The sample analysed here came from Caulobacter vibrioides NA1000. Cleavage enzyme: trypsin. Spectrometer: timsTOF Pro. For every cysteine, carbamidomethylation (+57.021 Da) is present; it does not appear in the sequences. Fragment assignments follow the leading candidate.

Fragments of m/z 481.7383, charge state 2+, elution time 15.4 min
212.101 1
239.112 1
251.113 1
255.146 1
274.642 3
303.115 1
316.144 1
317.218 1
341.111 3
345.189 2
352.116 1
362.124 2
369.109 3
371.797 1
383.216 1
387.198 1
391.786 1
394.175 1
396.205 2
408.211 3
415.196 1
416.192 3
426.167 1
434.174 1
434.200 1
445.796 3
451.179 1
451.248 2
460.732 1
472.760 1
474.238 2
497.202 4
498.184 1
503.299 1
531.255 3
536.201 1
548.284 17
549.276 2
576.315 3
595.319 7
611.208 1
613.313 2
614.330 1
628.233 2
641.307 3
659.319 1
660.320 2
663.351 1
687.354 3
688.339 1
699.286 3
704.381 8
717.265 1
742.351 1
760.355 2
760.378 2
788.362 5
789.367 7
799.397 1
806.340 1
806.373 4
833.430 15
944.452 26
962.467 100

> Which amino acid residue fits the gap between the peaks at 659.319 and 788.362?
The spacing comes out at 129.043. That corresponds to glutamate (E), residue mass 129.043.

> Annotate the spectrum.
548.284: y4, 274.642: y4 2+, 704.381: y5, 833.430: y6, 415.196: b3, 659.319: b5, 788.362: b6, 434.200: y3-NH3, 531.255: y4-NH3, 687.354: y5-NH3, 408.211: y6-H2O 2+, 641.307: b5-H2O, 387.198: a3, 962.467: prec

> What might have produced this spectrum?
EERPFER (very likely, 95%)

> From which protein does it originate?
Ribosomal RNA small subunit methyltransferase H (rsmH, B8H0A2), residues 164 to 170.

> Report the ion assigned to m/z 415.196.
It is b3 at m/z 415.196: the first 3 residues (EER), charge 1+.

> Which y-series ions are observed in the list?
y4, y5 and y6.

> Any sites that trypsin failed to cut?
It has none.